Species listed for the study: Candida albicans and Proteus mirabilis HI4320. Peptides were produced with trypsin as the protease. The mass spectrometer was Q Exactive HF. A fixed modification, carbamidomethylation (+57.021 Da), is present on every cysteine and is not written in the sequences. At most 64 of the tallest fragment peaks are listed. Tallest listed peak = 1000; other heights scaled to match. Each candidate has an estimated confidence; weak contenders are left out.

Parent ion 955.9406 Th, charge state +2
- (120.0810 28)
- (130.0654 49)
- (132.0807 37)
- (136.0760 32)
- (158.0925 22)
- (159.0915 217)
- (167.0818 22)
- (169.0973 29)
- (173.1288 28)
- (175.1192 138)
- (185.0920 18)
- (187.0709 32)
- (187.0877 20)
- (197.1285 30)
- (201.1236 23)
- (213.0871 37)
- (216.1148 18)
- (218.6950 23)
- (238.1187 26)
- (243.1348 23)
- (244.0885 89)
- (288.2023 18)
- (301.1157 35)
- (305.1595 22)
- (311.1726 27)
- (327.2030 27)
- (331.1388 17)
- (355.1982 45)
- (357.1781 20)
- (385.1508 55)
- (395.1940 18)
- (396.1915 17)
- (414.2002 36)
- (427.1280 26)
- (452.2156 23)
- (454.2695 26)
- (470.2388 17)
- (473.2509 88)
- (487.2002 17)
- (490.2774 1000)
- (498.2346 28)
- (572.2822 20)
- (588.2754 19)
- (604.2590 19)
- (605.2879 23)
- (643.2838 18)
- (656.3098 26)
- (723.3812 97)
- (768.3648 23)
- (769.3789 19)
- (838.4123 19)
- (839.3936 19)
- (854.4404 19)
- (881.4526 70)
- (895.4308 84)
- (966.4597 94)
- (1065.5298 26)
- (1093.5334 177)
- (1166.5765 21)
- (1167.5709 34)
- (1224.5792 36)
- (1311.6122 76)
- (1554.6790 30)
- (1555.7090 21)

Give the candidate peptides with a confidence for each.
  GGELGWSMPDIYDPAFR [near certain]

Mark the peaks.
immonium F 120.08
immonium Y 136.08
y1-NH3 158.09
immonium W 159.09
int PA 169.10
y1 175.12
int PD-CO 185.09
int GE 187.07
int PD 213.09
int EL 243.13
b3 244.09
y2-NH3 305.16
int GWS 331.14
b4 357.18
b5-H2O 396.19
b5 414.20
y4-NH3 473.25
y4 490.28
y5-NH3 588.28
int PDIYD 604.26
y11^2 656.31
y6 768.36
y7 881.45
y9 1093.53
y10 1224.58
y11 1311.61
y13 1554.68

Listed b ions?
b3, b4 and b5.